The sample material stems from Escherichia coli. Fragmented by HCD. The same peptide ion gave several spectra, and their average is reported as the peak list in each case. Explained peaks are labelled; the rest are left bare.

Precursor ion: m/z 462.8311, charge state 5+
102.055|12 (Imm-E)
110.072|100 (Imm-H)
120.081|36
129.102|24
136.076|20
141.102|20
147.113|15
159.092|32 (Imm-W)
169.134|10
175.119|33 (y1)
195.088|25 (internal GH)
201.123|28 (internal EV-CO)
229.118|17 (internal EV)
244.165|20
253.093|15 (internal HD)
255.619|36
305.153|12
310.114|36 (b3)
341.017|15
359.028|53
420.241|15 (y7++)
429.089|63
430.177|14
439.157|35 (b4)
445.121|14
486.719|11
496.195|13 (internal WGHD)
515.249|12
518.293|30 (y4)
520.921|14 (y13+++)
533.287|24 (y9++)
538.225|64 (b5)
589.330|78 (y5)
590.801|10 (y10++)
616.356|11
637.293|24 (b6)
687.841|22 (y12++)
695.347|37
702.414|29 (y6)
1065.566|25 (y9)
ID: N[+0.9840]GHEVVLWGHDPEHIATLER (99%)
Modified residues: deamidation on N1; Molecular formula: C102H152N30O32; Backbone bonds with an ion: 13 of 19; From protein: Glycerol-3-phosphate dehydrogenase [NAD(P)+] (gpsA, P0A6S7); Residues: 27-46; Taxon: Escherichia coli